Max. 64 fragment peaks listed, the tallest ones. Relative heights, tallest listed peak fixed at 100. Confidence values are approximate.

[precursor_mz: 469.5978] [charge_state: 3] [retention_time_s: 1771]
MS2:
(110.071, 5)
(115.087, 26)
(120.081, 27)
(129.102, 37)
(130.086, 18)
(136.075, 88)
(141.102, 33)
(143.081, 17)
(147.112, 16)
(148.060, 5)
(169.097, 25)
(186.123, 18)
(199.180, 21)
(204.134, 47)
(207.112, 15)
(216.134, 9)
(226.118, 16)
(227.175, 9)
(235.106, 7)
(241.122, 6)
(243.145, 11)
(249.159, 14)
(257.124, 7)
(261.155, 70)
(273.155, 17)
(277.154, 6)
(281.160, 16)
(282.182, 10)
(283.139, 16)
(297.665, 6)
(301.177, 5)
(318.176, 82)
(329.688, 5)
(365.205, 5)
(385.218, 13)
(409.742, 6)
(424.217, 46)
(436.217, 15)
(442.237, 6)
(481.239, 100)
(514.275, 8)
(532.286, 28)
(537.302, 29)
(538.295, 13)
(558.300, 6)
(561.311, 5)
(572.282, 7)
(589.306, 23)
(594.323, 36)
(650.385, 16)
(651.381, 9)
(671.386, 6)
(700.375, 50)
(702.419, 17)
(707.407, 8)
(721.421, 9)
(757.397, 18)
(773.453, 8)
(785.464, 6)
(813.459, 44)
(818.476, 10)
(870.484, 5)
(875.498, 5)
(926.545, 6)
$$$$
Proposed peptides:
1) AANK[+57.0215]FPAIIYGGK: possible, 55%
Peak assignments: 115.087 [a2], 120.081 [Imm-F], 129.102 [y1-H2O], 130.086 [y1-NH3], 136.075 [Imm-Y], 143.081 [b2], 147.112 [y1], 186.123 [y2-H2O], 204.134 [y2], 243.145 [y3-H2O], 257.124 [b3], 261.155 [y3], 282.182 [internal-PAI], 409.742 [y8^2], 424.217 [y4], 442.237 [b4], 537.302 [y5], 561.311 [a5], 572.282 [b5-NH3], 589.306 [b5], 650.385 [y6], 721.421 [y7], 757.397 [b7], 818.476 [y8], 870.484 [b8]

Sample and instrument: Experimental condition: method: data-dependent acquisition. Peptides were generated by digestion with trypsin. Peptide fragmentation: HCD.